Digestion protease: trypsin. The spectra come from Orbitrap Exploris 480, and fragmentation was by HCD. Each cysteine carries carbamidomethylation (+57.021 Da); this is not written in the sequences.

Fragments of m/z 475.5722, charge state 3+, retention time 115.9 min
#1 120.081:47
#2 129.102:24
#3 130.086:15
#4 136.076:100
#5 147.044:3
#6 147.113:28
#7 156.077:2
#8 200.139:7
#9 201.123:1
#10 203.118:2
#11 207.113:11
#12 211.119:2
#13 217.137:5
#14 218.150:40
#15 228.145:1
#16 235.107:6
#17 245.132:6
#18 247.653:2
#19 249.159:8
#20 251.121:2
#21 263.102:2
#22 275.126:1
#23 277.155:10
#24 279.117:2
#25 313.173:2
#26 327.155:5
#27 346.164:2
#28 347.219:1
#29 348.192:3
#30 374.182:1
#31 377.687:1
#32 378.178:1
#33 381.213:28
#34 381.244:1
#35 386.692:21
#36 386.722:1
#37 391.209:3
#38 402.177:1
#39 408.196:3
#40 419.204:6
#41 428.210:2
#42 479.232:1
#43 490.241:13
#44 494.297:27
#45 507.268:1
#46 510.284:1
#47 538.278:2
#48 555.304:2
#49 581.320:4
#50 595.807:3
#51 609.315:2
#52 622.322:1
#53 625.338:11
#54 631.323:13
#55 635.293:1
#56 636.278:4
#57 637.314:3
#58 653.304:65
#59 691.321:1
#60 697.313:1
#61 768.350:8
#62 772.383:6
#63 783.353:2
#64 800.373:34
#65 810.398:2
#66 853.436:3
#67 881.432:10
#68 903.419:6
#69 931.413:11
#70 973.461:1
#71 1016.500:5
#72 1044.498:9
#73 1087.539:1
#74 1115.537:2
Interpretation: YARFDFMLYAK (0.99)
Chemical formula: C69H97N15O16S | Theoretical neutral mass: 1423.6958 Da | Bonds covered: 10 of 10
Matched peaks: 120.081 -> Imm-F; 129.102 -> y1-H2O; 130.086 -> y1-NH3; 136.076 -> Imm-Y; 147.113 -> y1; 200.139 -> y2-H2O; 201.123 -> y2-NH3; 207.113 -> a2; 217.137 -> int. ML-CO; 218.150 -> y2; 228.145 -> int. AR; 235.107 -> b2; 245.132 -> int. ML; 247.653 -> y4²⁺; 249.159 -> int. LY-CO; 251.121 -> int. FM-CO; 263.102 -> int. FD; 277.155 -> int. LY; 279.117 -> int. FM; 313.173 -> y5²⁺; 327.155 -> b5²⁺; 348.192 -> int. LYA; 374.182 -> b3-NH3; 381.213 -> y3; 391.209 -> b3; 408.196 -> int. MLY; 419.204 -> int. RFD; 479.232 -> int. MLYA; 490.241 -> int. ARFD; 494.297 -> y4; 510.284 -> a4; 538.278 -> b4; 595.807 -> y9²⁺; 622.322 -> y10-H2O²⁺; 625.338 -> y5; 631.323 -> y10²⁺; 635.293 -> b5-H2O; 636.278 -> b5-NH3; 653.304 -> b5; 783.353 -> b6-NH3; 800.373 -> b6; 903.419 -> a7; 931.413 -> b7; 1016.500 -> y8-H2O; 1044.498 -> b8